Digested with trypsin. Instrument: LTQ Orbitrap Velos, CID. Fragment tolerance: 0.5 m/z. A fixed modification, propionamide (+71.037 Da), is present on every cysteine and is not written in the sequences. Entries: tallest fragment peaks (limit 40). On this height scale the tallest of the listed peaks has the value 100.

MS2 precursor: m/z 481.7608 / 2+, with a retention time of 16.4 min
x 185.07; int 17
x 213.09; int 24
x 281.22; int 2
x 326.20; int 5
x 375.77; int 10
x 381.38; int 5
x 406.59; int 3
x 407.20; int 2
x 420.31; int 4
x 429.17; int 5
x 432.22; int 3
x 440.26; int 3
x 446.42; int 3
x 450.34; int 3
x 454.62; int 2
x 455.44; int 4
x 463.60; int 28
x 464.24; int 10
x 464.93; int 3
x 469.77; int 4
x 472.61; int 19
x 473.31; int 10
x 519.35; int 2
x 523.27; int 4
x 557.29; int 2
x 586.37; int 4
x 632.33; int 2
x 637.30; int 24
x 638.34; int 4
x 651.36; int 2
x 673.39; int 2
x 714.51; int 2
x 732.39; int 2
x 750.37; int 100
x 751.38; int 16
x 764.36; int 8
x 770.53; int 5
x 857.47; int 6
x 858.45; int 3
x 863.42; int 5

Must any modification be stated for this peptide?
The answer is no.

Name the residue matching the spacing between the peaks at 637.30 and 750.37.
Between the peaks lies a gap of 113.07, matching leucine or isoleucine (L/I), for which the residue mass is 113.08.

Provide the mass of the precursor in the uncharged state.
Mass (neutral) 961.507 Da, computed as (m/z − 1.00728) × 2.

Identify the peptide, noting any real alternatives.
VLLNKDSSS
Posterior probability: 0.99

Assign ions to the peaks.
a2 185.07 | b2 213.09 | b3 326.20 | y7(2+) 375.77 | y8(2+) 432.22 | b4 440.26 | p-H2O(2+) 472.61 | y5 523.27 | y6 637.30 | y6 13C 638.34 | y7-H2O 732.39 | y7 750.37 | y7 13C 751.38 | b7 770.53 | b8 857.47 | b8 13C 858.45 | y8 863.42

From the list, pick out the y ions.
y5, y6, y7 and y8.

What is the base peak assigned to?
The ion y7 gives the peak at m/z 750.37; it corresponds to the last 7 residues (LNKDSSS), charge 1+.

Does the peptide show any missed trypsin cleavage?
It contains 1, located after K5.